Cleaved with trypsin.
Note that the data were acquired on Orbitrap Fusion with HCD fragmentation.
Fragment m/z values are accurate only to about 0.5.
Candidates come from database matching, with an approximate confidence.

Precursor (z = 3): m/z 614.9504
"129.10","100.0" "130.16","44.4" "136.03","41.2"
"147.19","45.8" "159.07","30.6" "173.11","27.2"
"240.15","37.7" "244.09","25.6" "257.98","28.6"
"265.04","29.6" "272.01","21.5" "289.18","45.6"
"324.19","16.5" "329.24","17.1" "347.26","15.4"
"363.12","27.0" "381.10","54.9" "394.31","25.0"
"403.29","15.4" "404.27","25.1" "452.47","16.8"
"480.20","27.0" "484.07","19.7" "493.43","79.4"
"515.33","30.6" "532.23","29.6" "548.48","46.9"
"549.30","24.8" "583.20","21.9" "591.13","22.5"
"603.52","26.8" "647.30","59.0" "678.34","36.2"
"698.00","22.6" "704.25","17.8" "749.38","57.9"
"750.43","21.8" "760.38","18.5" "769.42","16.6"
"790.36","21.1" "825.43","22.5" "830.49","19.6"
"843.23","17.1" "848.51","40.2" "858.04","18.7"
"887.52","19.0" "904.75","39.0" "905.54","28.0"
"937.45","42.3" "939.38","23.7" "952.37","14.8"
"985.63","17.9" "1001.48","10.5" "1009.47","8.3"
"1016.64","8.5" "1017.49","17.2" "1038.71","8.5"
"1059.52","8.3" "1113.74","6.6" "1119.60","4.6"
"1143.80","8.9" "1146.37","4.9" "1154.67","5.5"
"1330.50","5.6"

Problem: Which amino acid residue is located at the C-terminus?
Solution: Lysine, K.

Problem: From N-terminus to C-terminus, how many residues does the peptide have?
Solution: 15 amino acid residues.

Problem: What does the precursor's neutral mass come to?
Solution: Taking the proton mass 1.00728 off the m/z and then multiplying by 3 gives 1841.829 Da.

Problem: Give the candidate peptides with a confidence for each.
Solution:
  QQHYFTVNFSNDSQK: confident, 99%

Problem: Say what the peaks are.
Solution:
mz,ion
129.10,y1-H2O+ or b2++
136.03,Imm-Y
147.19,y1+
240.15,b2-NH3+
394.31,b3+
403.29,b6++
404.27,y7-H2O++
583.20,b9++
591.13,y5+
678.34,y6+
704.25,b5+
825.43,y7+
858.04,y14++
939.38,y8+
1038.71,y9+

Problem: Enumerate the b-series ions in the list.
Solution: b3, b5, b6 and b9.

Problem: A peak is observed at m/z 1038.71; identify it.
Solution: At m/z 1038.71 the ion is y9+, which denotes the last 9 residues (VNFSNDSQK), charge 1+.